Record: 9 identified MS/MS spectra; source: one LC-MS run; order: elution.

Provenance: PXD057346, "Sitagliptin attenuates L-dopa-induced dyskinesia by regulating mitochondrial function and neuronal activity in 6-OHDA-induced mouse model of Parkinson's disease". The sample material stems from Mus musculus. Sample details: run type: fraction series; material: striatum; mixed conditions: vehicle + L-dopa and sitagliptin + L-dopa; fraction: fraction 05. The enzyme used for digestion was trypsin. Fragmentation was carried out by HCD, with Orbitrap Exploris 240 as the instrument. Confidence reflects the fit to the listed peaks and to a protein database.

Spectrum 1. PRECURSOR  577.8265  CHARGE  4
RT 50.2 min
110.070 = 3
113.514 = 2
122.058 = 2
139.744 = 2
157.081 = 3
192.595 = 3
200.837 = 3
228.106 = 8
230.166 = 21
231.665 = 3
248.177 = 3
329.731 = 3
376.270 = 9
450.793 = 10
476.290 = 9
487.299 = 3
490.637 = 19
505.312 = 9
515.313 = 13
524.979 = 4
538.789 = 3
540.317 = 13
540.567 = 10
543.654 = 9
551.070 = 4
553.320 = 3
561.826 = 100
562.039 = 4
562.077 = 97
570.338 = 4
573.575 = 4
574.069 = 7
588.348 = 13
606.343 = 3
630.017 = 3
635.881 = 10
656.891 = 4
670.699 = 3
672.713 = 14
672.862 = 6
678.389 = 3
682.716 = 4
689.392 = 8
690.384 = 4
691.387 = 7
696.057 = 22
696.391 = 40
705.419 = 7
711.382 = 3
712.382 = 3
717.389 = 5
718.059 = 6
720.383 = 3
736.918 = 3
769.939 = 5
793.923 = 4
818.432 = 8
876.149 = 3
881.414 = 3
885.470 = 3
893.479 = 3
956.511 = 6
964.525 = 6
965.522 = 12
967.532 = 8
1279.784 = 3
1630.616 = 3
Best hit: [TMT6plex]-AK[TMT6plex]LEEQLRETM[Oxidation]EK[TMT6plex]
Conf.: fairly high, 90%
Next best: none
Modified residues: a TMT 6/10/11-plex tag on the N-terminus, a TMT 6/10/11-plex tag on K2, oxidation on M11 and a TMT 6/10/11-plex tag on K13; Precursor mass error: -13.3 ppm; Bond coverage: 7 of 12; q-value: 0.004
Fragment ions: [(230.166, "tag ion"), (329.731, "b2^2"), (376.270, "y1"), (450.793, "b4^2"), (476.290, "b8^3"), (487.299, "y2-H2O"), (505.312, "y2"), (515.313, "b5^2"), (561.826, "p-CH4SO^4"), (562.077, "p-CH4SO^4 iso1"), (570.338, "b6-H2O^2"), (573.575, "p-NH3^4"), (588.348, "y3-CH4SO"), (635.881, "b7^2"), (689.392, "y4-CH4SO"), (705.419, "b8-NH3^2"), (769.939, "b9-NH3^2"), (818.432, "y5-CH4SO"), (893.479, "b11-H2O^2")]

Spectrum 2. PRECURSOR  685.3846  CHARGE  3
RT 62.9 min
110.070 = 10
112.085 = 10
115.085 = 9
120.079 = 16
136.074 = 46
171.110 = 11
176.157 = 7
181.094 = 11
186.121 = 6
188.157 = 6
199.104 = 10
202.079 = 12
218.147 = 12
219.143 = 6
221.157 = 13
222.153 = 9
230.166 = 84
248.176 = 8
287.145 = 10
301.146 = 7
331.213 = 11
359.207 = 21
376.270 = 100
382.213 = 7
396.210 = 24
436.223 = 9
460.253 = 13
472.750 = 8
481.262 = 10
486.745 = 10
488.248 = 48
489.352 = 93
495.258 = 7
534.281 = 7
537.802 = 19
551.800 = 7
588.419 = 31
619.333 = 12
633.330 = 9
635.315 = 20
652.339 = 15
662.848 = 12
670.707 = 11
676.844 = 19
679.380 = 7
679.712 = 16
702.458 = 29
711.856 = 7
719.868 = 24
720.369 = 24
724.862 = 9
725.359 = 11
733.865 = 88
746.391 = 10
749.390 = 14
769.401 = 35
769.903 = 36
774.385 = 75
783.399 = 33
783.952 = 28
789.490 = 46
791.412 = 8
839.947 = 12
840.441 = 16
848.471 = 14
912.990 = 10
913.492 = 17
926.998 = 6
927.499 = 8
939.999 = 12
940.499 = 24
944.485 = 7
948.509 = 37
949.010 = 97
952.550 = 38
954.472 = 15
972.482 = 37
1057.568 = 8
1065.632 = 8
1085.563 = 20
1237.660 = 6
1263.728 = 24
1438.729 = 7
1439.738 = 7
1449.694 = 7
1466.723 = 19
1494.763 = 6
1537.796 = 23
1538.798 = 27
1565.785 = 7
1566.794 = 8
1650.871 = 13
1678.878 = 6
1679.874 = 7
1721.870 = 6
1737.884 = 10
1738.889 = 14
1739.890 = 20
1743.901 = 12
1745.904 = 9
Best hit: [TMT6plex]-EEFRPTIYSNVIK[TMT6plex]
Conf.: high, 99%
Next best: none
Modified residues: a TMT 6/10/11-plex tag on the N-terminus and a TMT 6/10/11-plex tag on K13; Precursor mass error: -14.3 ppm; Bond coverage: 11 of 12; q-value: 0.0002
Fragment ions: [(112.085, "Imm-R-NH3"), (120.079, "Imm-F"), (136.074, "Imm-Y"), (171.110, "internal-PT-CO"), (181.094, "internal-PT-H2O"), (199.104, "internal-PT"), (202.079, "internal-SN"), (230.166, "tag ion"), (301.146, "internal-SNV"), (331.213, "a1"), (359.207, "b1"), (376.270, "y1"), (396.210, "b4^2"), (436.223, "b5-NH3^2"), (460.253, "a2"), (486.745, "b6-NH3^2"), (488.248, "b2"), (489.352, "y2"), (495.258, "b6^2"), (551.800, "b7^2"), (588.419, "y3"), (633.330, "b8^2"), (635.315, "b3"), (676.844, "b9^2"), (679.380, "p-H2O^3"), (679.712, "p-NH3^3"), (702.458, "y4"), (724.862, "b10-H2O^2"), (725.359, "b10-NH3^2"), (733.865, "b10^2"), (774.385, "b4-NH3"), (783.399, "b11^2"), (783.952, "y11^2"), (789.490, "y5"), (791.412, "b4"), (839.947, "b12^2"), (848.471, "y12^2"), (952.550, "y6"), (972.482, "b6-NH3"), (1065.632, "y7"), (1085.563, "b7-NH3"), (1263.728, "y9"), (1438.729, "a10"), (1439.738, "a10 iso1"), (1449.694, "b10-NH3"), (1466.723, "b10"), (1537.796, "a11"), (1538.798, "a11 iso1"), (1565.785, "b11"), (1566.794, "b11 iso1"), (1650.871, "a12"), (1678.878, "b12"), (1679.874, "b12 iso1")]

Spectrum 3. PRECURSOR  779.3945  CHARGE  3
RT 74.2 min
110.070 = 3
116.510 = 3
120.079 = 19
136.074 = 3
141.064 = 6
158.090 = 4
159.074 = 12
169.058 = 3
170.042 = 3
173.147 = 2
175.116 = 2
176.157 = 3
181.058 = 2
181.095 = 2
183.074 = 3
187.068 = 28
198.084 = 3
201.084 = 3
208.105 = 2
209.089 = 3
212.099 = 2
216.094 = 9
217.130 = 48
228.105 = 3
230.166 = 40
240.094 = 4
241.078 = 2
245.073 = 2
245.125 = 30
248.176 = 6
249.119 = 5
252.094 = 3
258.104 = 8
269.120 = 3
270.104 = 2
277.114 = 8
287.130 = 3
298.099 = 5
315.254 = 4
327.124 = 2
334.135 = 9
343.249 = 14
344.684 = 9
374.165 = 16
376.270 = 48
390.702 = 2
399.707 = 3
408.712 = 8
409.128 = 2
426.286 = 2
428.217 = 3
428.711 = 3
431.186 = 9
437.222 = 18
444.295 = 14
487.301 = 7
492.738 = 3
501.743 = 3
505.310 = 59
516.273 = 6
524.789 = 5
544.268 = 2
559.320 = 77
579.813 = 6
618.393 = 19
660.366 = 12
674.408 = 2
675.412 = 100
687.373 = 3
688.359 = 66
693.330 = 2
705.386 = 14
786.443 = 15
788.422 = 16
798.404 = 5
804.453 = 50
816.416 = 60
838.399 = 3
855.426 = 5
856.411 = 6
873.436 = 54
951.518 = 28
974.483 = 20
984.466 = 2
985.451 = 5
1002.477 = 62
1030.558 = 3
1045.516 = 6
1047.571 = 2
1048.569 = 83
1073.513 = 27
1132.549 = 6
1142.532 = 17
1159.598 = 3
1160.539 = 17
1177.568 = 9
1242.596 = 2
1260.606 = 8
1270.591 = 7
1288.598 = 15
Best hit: [TMT6plex]-LTDEQGEASQPFEGLEK[TMT6plex]
Conf.: high, 99%
Next best: none
Modified residues: a TMT 6/10/11-plex tag on the N-terminus and a TMT 6/10/11-plex tag on K17; Precursor mass error: -14.2 ppm; Bond coverage: 16 of 16; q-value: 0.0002
Fragment ions: [(120.079, "Imm-F"), (141.064, "internal-AS-H2O"), (159.074, "internal-AS"), (169.058, "internal-GE-H2O"), (183.074, "internal-EA-H2O"), (187.068, "internal-GE"), (198.084, "internal-SQ-H2O"), (201.084, "internal-EA"), (216.094, "internal-SQ"), (217.130, "internal-PF-CO"), (230.166, "tag ion"), (240.094, "internal-EQ-H2O"), (245.073, "internal-DE"), (245.125, "internal-PF"), (249.119, "internal-FE-CO"), (258.104, "internal-EQ"), (269.120, "internal-ASQ-H2O"), (277.114, "internal-FE"), (287.130, "internal-ASQ"), (315.254, "a1"), (334.135, "internal-FEG"), (343.249, "b1"), (374.165, "internal-PFE"), (376.270, "y1"), (426.286, "b2-H2O"), (431.186, "internal-PFEG"), (444.295, "b2"), (487.301, "y2-H2O"), (505.310, "y2"), (516.273, "y7-NH3^2"), (524.789, "y7^2"), (544.268, "internal-PFEGL"), (559.320, "b3"), (579.813, "y8-H2O^2"), (618.393, "y3"), (660.366, "a4"), (675.412, "y4"), (688.359, "b4"), (786.443, "y5-H2O"), (788.422, "a5"), (798.404, "b5-H2O"), (804.453, "y5"), (816.416, "b5"), (855.426, "b6-H2O"), (856.411, "b6-NH3"), (873.436, "b6"), (951.518, "y6"), (974.483, "a7"), (984.466, "b7-H2O"), (985.451, "b7-NH3"), (1002.477, "b7"), (1030.558, "y7-H2O"), (1045.516, "a8"), (1048.569, "y7"), (1073.513, "b8"), (1132.549, "a9"), (1142.532, "b9-H2O"), (1159.598, "y8-NH3"), (1160.539, "b9"), (1260.606, "a10"), (1270.591, "b10-H2O"), (1288.598, "b10")]

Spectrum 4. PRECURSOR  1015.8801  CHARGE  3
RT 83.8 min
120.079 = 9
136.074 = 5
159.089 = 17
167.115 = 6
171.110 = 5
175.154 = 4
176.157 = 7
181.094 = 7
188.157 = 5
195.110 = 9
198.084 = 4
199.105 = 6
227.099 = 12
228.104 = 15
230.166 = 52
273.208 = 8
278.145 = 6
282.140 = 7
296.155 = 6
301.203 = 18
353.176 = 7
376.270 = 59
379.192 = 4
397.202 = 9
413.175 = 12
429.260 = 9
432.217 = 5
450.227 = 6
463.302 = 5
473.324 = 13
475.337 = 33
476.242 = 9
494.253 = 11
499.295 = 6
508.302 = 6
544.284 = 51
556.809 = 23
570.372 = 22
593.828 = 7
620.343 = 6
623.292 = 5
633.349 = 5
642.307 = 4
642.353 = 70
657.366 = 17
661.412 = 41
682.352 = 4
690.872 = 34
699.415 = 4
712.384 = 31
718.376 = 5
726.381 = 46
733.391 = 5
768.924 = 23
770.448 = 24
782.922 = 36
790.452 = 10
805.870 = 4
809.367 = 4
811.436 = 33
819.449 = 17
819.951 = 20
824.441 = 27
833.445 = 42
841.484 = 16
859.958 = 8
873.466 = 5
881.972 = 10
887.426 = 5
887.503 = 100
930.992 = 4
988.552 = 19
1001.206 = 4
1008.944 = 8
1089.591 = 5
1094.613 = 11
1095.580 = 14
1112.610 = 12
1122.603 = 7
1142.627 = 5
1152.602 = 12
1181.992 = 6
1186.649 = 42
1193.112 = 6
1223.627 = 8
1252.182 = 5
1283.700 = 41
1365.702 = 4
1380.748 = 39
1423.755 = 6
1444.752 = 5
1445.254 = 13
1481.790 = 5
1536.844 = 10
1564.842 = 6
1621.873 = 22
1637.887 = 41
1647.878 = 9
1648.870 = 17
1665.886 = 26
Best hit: [TMT6plex]-AQDILARDGPNALTPPPTTPEWVK[TMT6plex]
Conf.: high, 99%
Next best: none
Modified residues: a TMT 6/10/11-plex tag on the N-terminus and a TMT 6/10/11-plex tag on K24; Precursor mass error: -16.9 ppm; Bond coverage: 20 of 23; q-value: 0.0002
Fragment ions: [(159.089, "Imm-W"), (167.115, "internal-PP-CO"), (171.110, "internal-TP-CO"), (181.094, "internal-TP-H2O"), (195.110, "internal-PP"), (199.105, "internal-TP"), (227.099, "internal-PE"), (230.166, "tag ion"), (273.208, "a1"), (278.145, "internal-TPP-H2O"), (296.155, "internal-TPP"), (301.203, "b1"), (376.270, "y1"), (397.202, "internal-PPTT"), (413.175, "internal-PEW"), (429.260, "b2"), (475.337, "y2"), (494.253, "internal-PPPTT"), (499.295, "b7^2"), (544.284, "b3"), (556.809, "b8^2"), (593.828, "y8^2"), (623.292, "internal-PPTTPE"), (633.349, "y9-H2O^2"), (642.353, "y9^2"), (657.366, "b4"), (661.412, "y3"), (682.352, "b11-NH3^2"), (726.381, "b12^2"), (770.448, "b5"), (782.922, "b13^2"), (790.452, "y4"), (824.441, "b14-H2O^2"), (833.445, "b14^2"), (841.484, "b6"), (873.466, "b15-NH3^2"), (881.972, "b15^2"), (887.503, "y5"), (988.552, "y6"), (1089.591, "y7"), (1095.580, "b8-NH3"), (1112.610, "b8"), (1152.602, "b9-NH3"), (1186.649, "y8"), (1193.112, "b21^2"), (1283.700, "y9"), (1481.790, "y11"), (1536.844, "a13"), (1564.842, "b13"), (1637.887, "a14"), (1647.878, "b14-H2O"), (1648.870, "b14-NH3"), (1665.886, "b14")]

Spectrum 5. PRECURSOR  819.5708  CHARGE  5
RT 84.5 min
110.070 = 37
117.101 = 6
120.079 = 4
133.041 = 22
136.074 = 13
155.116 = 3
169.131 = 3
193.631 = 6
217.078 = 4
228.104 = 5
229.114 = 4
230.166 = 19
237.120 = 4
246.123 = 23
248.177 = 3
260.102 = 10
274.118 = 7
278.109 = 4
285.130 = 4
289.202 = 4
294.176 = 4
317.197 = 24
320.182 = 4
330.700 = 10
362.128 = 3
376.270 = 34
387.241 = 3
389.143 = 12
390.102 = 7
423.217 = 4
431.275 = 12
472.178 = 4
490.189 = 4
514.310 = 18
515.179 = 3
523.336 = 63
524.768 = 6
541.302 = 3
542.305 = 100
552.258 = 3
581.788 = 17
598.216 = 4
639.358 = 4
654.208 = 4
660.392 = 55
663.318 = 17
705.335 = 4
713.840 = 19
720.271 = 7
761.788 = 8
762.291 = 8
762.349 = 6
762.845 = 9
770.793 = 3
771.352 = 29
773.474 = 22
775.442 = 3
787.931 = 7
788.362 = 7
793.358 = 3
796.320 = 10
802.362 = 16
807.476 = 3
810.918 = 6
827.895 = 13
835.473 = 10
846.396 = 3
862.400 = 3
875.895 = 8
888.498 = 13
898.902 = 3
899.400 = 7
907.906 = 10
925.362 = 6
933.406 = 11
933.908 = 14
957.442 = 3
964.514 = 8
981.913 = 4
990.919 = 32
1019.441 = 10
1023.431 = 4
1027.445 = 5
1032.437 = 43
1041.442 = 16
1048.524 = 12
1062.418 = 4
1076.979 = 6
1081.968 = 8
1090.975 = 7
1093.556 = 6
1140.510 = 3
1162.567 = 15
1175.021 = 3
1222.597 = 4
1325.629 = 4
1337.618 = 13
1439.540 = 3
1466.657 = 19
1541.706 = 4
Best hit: [TMT6plex]-SPQPPVEEEDEHFDDTVVC[Carbamidomethyl]LDTYNC[Carbamidomethyl]DLHFK[TMT6plex]
Conf.: high, 99%
Next best: none
Modified residues: a TMT 6/10/11-plex tag on the N-terminus, carbamidomethylation on C19, carbamidomethylation on C25 and a TMT 6/10/11-plex tag on K30; Precursor mass error: -14.3 ppm; Bond coverage: 27 of 29; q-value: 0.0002
Fragment ions: [(110.070, "Imm-H"), (120.079, "Imm-F"), (133.041, "Imm-C(cam)"), (136.074, "Imm-Y"), (217.078, "internal-DT"), (229.114, "internal-VE"), (230.166, "tag ion"), (246.123, "internal-C[Carbamidomethyl]L-CO"), (260.102, "internal-VC[Carbamidomethyl]"), (274.118, "internal-C[Carbamidomethyl]L"), (278.109, "internal-YN"), (285.130, "internal-HF"), (289.202, "a1"), (294.176, "internal-PPV"), (317.197, "b1"), (330.700, "y3^2"), (376.270, "y1"), (387.241, "y4^2"), (389.143, "internal-C[Carbamidomethyl]LD"), (390.102, "internal-NC[Carbamidomethyl]D"), (423.217, "internal-PPVE"), (490.189, "internal-C[Carbamidomethyl]LDT"), (514.310, "a3"), (515.179, "internal-HFDD"), (523.336, "y2"), (524.768, "y6^2"), (542.305, "b3"), (552.258, "internal-PPVEE"), (581.788, "y7^2"), (639.358, "b4"), (660.392, "y3"), (663.318, "y8^2"), (705.335, "y15^3"), (713.840, "y9^2"), (762.349, "y10-H2O^2"), (762.845, "y10-NH3^2"), (771.352, "y10^2"), (773.474, "y4"), (793.358, "b12-H2O^2"), (802.362, "b12^2"), (807.476, "a6"), (827.895, "y11^2"), (835.473, "b6"), (875.895, "b13^2"), (888.498, "y5"), (898.902, "y12-H2O^2"), (899.400, "y12-NH3^2"), (907.906, "y12^2"), (933.406, "b14^2"), (933.908, "b14^2 iso1"), (957.442, "y13^2"), (964.514, "b7"), (981.913, "b15-H2O^2"), (990.919, "b15^2"), (1032.437, "b16-H2O^2"), (1041.442, "b16^2"), (1048.524, "y6"), (1081.968, "b17-H2O^2"), (1090.975, "b17^2"), (1093.556, "b8"), (1140.510, "b18^2"), (1162.567, "y7"), (1222.597, "b9"), (1325.629, "y8"), (1337.618, "b10"), (1466.657, "b11"), (1541.706, "y10")]

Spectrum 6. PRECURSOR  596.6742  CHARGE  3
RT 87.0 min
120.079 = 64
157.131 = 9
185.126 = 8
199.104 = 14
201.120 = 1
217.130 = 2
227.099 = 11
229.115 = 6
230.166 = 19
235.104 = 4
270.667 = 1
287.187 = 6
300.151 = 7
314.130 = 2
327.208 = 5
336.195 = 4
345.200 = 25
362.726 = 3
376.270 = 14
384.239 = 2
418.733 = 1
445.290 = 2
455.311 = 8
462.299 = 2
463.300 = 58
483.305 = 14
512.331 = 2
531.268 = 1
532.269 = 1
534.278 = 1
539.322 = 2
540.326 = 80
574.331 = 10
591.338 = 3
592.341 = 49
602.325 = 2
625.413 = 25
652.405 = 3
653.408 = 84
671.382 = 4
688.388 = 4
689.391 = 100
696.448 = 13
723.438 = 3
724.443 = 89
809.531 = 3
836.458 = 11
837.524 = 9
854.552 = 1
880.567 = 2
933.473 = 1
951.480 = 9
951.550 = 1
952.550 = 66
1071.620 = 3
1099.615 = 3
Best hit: [TMT6plex]-GPVGLAIDFPESK[TMT6plex]
Conf.: high, 99%
Next best: none
Modified residues: a TMT 6/10/11-plex tag on the N-terminus and a TMT 6/10/11-plex tag on K13; Precursor mass error: -12.7 ppm; Bond coverage: 12 of 12; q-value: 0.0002
Fragment ions: [(120.079, "Imm-F"), (157.131, "internal-LA-CO"), (185.126, "internal-LA"), (199.104, "internal-PE-CO"), (201.120, "internal-ID-CO"), (227.099, "internal-PE"), (229.115, "internal-ID"), (230.166, "tag ion"), (287.187, "b1"), (300.151, "internal-AID"), (314.130, "internal-PES"), (336.195, "y4-H2O^2"), (345.200, "y4^2"), (376.270, "y1"), (384.239, "b2"), (418.733, "y5^2"), (445.290, "y2-H2O"), (455.311, "a3"), (463.300, "y2"), (483.305, "b3"), (512.331, "a4"), (540.326, "b4"), (574.331, "y3-H2O"), (592.341, "y3"), (625.413, "a5"), (653.408, "b5"), (671.382, "y4-H2O"), (689.391, "y4"), (696.448, "a6"), (724.443, "b6"), (809.531, "a7"), (836.458, "y5"), (837.524, "b7"), (933.473, "y6-H2O"), (951.480, "y6"), (952.550, "b8"), (1071.620, "a9"), (1099.615, "b9")]

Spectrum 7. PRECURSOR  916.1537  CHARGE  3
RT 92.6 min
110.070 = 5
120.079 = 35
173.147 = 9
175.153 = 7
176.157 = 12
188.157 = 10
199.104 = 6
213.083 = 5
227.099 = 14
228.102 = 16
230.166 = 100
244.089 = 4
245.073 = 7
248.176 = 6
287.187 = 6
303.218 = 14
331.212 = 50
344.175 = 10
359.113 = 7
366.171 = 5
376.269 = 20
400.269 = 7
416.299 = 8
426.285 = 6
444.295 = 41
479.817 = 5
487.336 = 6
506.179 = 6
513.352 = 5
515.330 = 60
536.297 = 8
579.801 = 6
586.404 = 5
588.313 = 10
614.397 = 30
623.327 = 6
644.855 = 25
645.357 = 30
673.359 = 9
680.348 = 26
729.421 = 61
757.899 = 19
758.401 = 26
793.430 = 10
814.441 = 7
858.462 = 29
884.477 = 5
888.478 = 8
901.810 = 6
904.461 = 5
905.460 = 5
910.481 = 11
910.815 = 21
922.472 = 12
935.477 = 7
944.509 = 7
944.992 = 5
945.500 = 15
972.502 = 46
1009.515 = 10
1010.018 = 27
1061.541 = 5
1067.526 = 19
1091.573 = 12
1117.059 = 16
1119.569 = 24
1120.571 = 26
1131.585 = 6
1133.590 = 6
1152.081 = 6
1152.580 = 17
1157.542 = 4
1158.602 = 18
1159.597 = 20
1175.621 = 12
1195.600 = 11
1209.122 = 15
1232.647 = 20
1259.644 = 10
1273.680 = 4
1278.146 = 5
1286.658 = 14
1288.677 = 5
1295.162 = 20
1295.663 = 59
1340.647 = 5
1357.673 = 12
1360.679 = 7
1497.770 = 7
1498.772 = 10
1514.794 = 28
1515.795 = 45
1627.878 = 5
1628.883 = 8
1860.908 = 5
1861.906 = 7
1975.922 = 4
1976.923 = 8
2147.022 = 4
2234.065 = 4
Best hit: [TMT6plex]-TLAVDENFLPELPREIGSC[Carbamidomethyl]K[TMT6plex]
Conf.: high, 99%
Next best: none
Modified residues: a TMT 6/10/11-plex tag on the N-terminus, carbamidomethylation on C19 and a TMT 6/10/11-plex tag on K20; Precursor mass error: -14.0 ppm; Bond coverage: 17 of 19; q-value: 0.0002
Fragment ions: [(120.079, "Imm-F"), (199.104, "internal-PE-CO"), (227.099, "internal-PE"), (230.166, "tag ion"), (244.089, "internal-EN"), (245.073, "internal-DE"), (303.218, "a1"), (331.212, "b1"), (359.113, "internal-DEN"), (376.269, "y1"), (416.299, "a2"), (426.285, "b2-H2O"), (444.295, "b2"), (487.336, "a3"), (506.179, "internal-DENF"), (515.330, "b3"), (536.297, "y2"), (579.801, "y8-NH3^2"), (586.404, "a4"), (588.313, "y8^2"), (614.397, "b4"), (623.327, "y3"), (644.855, "y9^2"), (645.357, "y9^2 iso1"), (680.348, "y4"), (729.421, "b5"), (757.899, "y11^2"), (758.401, "y11^2 iso1"), (793.430, "y5"), (814.441, "y12^2"), (858.462, "b6"), (904.461, "y6-H2O"), (905.460, "y6-H2O iso1"), (910.481, "p-NH3^3"), (910.815, "p-NH3^3 iso1"), (922.472, "y6"), (944.509, "a7"), (944.992, "y14^2"), (972.502, "b7"), (1009.515, "y15^2"), (1061.541, "y7-NH3"), (1091.573, "a8"), (1119.569, "b8"), (1120.571, "b8 iso1"), (1152.081, "y18^2"), (1158.602, "y8-NH3"), (1159.597, "y8-NH3 iso1"), (1175.621, "y8"), (1232.647, "b9"), (1497.770, "y11-NH3"), (1498.772, "y11-NH3 iso1"), (1514.794, "y11"), (1515.795, "y11 iso1"), (1627.878, "y12"), (1628.883, "y12 iso1")]

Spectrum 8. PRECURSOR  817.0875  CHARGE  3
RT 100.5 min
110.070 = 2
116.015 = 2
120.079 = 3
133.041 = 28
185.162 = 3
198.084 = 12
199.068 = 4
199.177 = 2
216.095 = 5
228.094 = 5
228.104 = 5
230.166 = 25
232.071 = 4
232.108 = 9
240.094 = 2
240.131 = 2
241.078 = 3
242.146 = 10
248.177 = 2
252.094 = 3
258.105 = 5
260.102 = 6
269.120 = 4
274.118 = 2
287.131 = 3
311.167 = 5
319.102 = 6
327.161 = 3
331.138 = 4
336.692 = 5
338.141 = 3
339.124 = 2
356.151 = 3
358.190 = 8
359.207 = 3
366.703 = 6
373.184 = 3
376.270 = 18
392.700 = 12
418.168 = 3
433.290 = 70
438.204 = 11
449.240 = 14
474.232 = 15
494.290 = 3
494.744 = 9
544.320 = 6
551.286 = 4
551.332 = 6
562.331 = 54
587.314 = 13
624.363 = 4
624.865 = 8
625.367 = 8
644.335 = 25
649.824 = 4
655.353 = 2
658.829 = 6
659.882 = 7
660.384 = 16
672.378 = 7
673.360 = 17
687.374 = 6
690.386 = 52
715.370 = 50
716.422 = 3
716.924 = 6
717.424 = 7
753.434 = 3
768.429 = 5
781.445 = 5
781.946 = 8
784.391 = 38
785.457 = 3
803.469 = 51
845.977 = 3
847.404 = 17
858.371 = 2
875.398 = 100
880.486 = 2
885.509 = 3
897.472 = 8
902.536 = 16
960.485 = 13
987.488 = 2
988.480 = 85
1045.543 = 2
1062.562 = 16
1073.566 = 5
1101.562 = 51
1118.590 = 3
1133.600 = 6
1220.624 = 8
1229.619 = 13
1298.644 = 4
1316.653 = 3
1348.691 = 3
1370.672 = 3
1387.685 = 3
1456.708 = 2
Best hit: [TMT6plex]-EDLGAC[Carbamidomethyl]LLQSAC[Carbamidomethyl]VLQEGK[TMT6plex]
Conf.: high, 99%
Next best: none
Modified residues: a TMT 6/10/11-plex tag on the N-terminus, carbamidomethylation on C6, carbamidomethylation on C12 and a TMT 6/10/11-plex tag on K18; Precursor mass error: -14.3 ppm; Bond coverage: 17 of 17; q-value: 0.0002
Fragment ions: [(133.041, "Imm-C(cam)"), (198.084, "internal-QS-H2O"), (216.095, "internal-QS"), (230.166, "tag ion"), (232.071, "internal-AC[Carbamidomethyl]"), (232.108, "internal-C[Carbamidomethyl]V-CO"), (240.094, "internal-QE-H2O"), (242.146, "internal-LQ"), (258.105, "internal-QE"), (260.102, "internal-C[Carbamidomethyl]V"), (269.120, "internal-QSA-H2O"), (274.118, "internal-C[Carbamidomethyl]L"), (287.131, "internal-QSA"), (319.102, "internal-SAC[Carbamidomethyl]"), (331.138, "internal-AC[Carbamidomethyl]V"), (336.692, "y4-H2O^2"), (359.207, "b1"), (373.184, "internal-C[Carbamidomethyl]VL"), (376.270, "y1"), (418.168, "internal-SAC[Carbamidomethyl]V"), (433.290, "y2"), (474.232, "b2"), (544.320, "y3-H2O"), (562.331, "y3"), (587.314, "b3"), (644.335, "b4"), (672.378, "y4-H2O"), (673.360, "y4-NH3"), (687.374, "a5"), (690.386, "y4"), (715.370, "b5"), (785.457, "y5-H2O"), (803.469, "y5"), (847.404, "a6"), (875.398, "b6"), (885.509, "y6-NH3"), (902.536, "y6"), (960.485, "a7"), (988.480, "b7"), (1045.543, "y7-NH3"), (1062.562, "y7"), (1073.566, "a8"), (1101.562, "b8"), (1133.600, "y8"), (1220.624, "y9"), (1229.619, "b9"), (1298.644, "b10-H2O"), (1316.653, "b10"), (1348.691, "y10"), (1370.672, "b11-NH3"), (1387.685, "b11")]

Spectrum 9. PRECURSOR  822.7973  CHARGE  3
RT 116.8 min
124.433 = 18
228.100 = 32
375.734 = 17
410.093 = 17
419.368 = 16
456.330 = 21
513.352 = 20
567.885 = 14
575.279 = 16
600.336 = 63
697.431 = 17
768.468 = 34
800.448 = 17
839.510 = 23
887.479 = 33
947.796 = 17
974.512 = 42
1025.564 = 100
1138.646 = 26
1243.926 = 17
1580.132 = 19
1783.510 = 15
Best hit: [TMT6plex]-LLGPSAAADILQLSSSLPLQSR
Conf.: high, 99%
Next best: none
Modified residues: a TMT 6/10/11-plex tag on the N-terminus; Precursor mass error: -14.4 ppm; Bond coverage: 11 of 21; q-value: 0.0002
Fragment ions: [(456.330, "b2"), (513.352, "b3"), (600.336, "y5"), (697.431, "b5"), (768.468, "b6"), (800.448, "y7"), (839.510, "b7"), (887.479, "y8"), (974.512, "y9"), (1025.564, "b9"), (1138.646, "b10")]